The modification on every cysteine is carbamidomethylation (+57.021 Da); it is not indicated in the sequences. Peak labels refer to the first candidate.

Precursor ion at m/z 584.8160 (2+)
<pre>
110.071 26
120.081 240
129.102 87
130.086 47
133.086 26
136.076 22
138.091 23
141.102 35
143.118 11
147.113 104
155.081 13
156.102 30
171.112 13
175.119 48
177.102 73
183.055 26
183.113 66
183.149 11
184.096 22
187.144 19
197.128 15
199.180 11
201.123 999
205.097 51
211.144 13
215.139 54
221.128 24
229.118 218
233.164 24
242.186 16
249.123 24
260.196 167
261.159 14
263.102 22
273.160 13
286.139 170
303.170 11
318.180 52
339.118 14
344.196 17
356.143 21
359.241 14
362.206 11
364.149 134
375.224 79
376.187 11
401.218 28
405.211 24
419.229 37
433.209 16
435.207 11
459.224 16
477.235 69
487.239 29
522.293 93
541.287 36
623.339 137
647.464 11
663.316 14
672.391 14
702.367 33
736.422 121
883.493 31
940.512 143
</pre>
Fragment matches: {"a2": 201.123, "imm F": 120.081, "b2": 229.118, "b3": 286.139, "y2": 260.196, "y8": 940.512, "y5": 623.339, "internal-TFD": 364.149, "y6": 736.422, "y1": 147.113, "y4": 522.293, "y1-H2O": 129.102, "y3": 375.224, "internal-GF-CO": 177.102, "internal-LTFD": 477.235, "internal-LT": 215.139, "internal-LGF": 318.180, "internal-GF": 205.097, "y1-NH3": 130.086, "internal-GFLT": 419.229, "y7": 883.493, "a4": 405.211, "internal-TF-CO": 221.128, "internal-FL-CO": 233.164, "internal-TF": 249.123, "internal-FD": 263.102, "internal-LT-CO": 187.144, "internal-FLT-H2O": 344.196, "y2-H2O": 242.186, "b4": 433.209, "internal-LT-H2O": 197.128, "internal-FL": 261.159, "internal-LG": 171.112, "internal-LG-CO": 143.118, "internal-FDL": 376.187, "y5-H2O++": 303.170, "internal-FLT": 362.206}
Call: DLGFLTFDLK - confident, 99%
Modifications: none; Precursor mass error: -0.1 ppm; Bonds covered: 8 of 9; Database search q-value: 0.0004; Measured neutral mass: 1167.617 Da; Order not shown by the fragments: D1-L2

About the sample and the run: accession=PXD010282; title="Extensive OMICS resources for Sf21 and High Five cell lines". Organisms in this study: Spodoptera frugiperda and Trichoplusia ni. Sample conditions: strain: Sf21; material: cells; extract: tryptic peptides, high pH reversed-phase prefractionated; method: MaxQuant Andromeda peak list, HCD FTMS. Proteolysis: trypsin. Note that fragments of known charge are reported as if singly charged.